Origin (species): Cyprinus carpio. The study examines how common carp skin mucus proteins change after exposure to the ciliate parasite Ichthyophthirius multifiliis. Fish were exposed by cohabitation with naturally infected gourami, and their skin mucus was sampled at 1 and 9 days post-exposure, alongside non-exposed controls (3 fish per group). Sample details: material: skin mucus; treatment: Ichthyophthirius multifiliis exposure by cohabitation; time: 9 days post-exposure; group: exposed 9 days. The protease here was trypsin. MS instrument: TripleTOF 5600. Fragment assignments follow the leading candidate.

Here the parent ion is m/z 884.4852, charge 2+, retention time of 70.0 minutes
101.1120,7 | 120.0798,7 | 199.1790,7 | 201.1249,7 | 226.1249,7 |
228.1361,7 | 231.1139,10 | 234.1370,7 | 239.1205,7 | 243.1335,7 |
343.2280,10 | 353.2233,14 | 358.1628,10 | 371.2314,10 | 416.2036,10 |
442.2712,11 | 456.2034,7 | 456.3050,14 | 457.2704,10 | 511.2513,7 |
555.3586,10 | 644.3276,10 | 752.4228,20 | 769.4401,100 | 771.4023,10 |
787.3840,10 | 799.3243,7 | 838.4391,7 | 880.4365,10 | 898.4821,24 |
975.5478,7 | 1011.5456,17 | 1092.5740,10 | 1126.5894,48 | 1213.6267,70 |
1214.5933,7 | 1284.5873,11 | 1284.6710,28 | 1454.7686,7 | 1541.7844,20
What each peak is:
199.1790,a2+
201.1249,int. LS
243.1335,int. LE
353.2233,b4-H2O+
358.1628,int. DLE
371.2314,b4+
555.3586,b6+
752.4228,y7-NH3+
769.4401,y7+
771.4023,y15++
898.4821,y8+
1011.5456,y9+
1126.5894,y10+
1213.6267,y11+
1284.6710,y12+
1454.7686,y14+
1541.7844,y15+
Sequence: ILSGLASDLEPVVNNAR [secure, 99%]
Bond coverage: 9 of 16
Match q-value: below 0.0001